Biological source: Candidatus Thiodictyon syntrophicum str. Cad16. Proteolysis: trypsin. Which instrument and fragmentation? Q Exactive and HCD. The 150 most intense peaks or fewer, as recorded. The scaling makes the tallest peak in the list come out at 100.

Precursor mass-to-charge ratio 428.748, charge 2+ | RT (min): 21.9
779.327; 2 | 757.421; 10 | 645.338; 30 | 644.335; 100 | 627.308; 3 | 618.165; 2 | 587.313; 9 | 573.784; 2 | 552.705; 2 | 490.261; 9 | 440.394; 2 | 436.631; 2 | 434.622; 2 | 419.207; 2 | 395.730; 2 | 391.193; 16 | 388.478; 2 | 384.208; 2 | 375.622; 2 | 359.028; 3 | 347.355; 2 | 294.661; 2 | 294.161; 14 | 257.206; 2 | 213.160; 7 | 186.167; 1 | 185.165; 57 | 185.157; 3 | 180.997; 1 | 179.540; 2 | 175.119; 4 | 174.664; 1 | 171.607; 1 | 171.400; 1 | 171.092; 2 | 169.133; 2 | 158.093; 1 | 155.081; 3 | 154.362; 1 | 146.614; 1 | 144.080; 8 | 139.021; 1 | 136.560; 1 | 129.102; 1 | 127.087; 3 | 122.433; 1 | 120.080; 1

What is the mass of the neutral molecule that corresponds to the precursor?
Taking the proton mass 1.00728 off the m/z and then multiplying by 2 gives 855.481 Da.

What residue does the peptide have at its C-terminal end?
That is arginine (R).

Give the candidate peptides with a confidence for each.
{"VIGPVSER": "99%"}

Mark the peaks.
y6 (644.335), a2 (185.165), y6 iso1 (645.338), y3 (391.193), y5(2+) (294.161), y7 (757.421), y4 (490.261), y5 (587.313), b2 (213.160), y1 (175.119), internal-GP-28 (127.087), y6-17 (627.308), internal-GP (155.081), y5(2+) iso1 (294.661), a2 iso1 (186.167), y1-17 (158.093)

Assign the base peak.
Peak m/z 644.335 -> y6: the last 6 residues (GPVSER), charge 1+.

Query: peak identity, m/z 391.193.
mz=391.193; ion=y3; description=the last 3 residues (SER), charge 1+

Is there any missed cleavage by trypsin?
None.